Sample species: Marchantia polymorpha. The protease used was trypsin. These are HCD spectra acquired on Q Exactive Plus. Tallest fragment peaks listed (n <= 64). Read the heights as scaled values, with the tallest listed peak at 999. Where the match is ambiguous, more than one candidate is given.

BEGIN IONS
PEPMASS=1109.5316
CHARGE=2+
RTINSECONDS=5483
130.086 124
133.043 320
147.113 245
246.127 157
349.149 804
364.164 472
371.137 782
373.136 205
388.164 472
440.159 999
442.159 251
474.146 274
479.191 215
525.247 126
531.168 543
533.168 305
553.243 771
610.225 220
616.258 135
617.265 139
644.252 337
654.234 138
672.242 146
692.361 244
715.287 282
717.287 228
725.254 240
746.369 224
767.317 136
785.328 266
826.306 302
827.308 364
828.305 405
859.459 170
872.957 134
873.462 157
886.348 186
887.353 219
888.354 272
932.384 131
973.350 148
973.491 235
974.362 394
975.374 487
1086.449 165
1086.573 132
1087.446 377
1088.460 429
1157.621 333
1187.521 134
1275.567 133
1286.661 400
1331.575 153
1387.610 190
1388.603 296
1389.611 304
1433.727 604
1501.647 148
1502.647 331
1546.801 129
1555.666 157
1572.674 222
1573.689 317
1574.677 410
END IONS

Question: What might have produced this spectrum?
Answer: AGDDDPTLFEALNLNDELQK
Certainty: 0.99

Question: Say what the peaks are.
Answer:
147.11	y1
746.37	y6
859.46	y7
973.49	y8
1086.57	y9
1157.62	y10
1286.66	y11
1433.73	y12
1546.80	y13
872.96	y15²⁺
474.15	b5
672.24	b7
785.33	b8
932.38	b9
130.09	y1-NH3
654.23	b7-H2O
767.32	b8-H2O
644.25	a7
873.46	y15²⁺ 13C

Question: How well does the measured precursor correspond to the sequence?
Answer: The mass error is +2.2 ppm, as the calculated m/z is 1109.5291.

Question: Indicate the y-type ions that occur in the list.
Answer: y1, y6, y7, y8, y9, y10, y11, y12, y13 and y15.

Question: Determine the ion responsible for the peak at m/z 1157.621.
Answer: The ion y10 accounts for m/z 1157.621: the last 10 residues (ALNLNDELQK), charge 1+.